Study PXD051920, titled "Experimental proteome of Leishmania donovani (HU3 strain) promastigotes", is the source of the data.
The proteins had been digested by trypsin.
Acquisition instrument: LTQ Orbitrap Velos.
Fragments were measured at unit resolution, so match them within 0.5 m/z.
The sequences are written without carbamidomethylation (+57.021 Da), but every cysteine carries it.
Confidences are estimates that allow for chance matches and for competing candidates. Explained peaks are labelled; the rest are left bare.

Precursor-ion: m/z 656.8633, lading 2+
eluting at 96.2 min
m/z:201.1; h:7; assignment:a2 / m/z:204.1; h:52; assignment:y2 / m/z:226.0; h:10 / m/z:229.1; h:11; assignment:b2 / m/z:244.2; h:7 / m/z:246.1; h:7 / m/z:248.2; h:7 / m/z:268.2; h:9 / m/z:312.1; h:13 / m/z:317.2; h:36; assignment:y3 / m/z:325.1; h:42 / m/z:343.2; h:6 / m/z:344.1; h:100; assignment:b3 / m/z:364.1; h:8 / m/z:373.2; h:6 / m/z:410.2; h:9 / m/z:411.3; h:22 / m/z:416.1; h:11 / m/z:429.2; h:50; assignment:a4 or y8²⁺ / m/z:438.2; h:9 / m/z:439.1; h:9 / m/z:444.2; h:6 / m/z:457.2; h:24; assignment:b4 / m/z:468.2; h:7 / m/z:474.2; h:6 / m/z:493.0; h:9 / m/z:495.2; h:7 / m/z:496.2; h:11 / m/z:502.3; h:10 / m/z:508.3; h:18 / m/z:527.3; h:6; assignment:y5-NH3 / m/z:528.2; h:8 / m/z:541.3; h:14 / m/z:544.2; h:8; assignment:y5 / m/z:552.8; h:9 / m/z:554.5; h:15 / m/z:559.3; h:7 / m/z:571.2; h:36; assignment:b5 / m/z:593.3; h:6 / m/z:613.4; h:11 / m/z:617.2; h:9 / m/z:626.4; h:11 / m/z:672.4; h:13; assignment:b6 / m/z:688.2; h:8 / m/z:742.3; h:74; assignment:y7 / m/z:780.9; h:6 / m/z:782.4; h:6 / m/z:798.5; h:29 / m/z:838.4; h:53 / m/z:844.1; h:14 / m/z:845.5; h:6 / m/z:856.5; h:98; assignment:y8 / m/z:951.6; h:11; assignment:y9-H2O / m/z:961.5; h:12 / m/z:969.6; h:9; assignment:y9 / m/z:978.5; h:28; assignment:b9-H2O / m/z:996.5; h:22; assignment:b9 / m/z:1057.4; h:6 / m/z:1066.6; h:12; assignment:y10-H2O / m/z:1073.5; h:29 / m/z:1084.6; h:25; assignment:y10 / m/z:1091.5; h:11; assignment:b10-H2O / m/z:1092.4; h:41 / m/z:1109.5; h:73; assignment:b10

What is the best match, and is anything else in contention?
1. LDDLNTPQVIGK (prob. 0.99)